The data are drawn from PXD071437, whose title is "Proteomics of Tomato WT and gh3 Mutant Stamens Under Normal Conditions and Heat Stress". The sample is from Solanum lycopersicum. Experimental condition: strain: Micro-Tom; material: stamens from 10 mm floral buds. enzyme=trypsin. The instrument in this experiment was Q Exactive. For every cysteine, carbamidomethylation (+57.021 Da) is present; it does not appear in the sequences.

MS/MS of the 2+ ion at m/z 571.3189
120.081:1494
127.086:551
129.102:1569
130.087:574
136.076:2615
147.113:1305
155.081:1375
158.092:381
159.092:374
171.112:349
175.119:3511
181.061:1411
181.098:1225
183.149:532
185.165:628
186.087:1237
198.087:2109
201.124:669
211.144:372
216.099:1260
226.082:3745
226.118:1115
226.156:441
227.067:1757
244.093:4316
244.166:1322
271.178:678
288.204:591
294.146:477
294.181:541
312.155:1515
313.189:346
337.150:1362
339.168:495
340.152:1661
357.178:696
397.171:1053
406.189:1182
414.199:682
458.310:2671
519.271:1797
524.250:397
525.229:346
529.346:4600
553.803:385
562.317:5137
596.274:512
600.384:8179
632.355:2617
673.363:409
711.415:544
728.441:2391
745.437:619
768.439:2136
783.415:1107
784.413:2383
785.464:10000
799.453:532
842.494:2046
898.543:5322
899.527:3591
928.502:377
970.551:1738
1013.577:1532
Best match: QDIGQAAGLLR - very strong
Mods: none
Matched intensity: 61%
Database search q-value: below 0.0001
From protein: peroxidase (A0A3Q7G7T0)
Location: 376-386
Fragment matches:
175.119: y1 +R
288.204: y2 +L
458.310: y4 +GL
529.346: y5 +A
600.384: y6 +A
728.441: y7 +Q
785.464: y8 +G
898.543: y9 +I
1013.577: y10 +D
244.093: b2 +QD
357.178: b3 +I
414.199: b4 +G
158.092: y1-NH3
271.178: y2-NH3
711.415: y7-NH3
768.439: y8-NH3
226.082: b2-H2O
227.067: b2-NH3
339.168: b3-H2O
340.152: b3-NH3
397.171: b4-NH3
524.250: b5-H2O
525.229: b5-NH3
596.274: b6-NH3
216.099: a2
562.317: precursor-H2O 2+
171.112: int IG
186.087: int GQ
313.189: int AAGL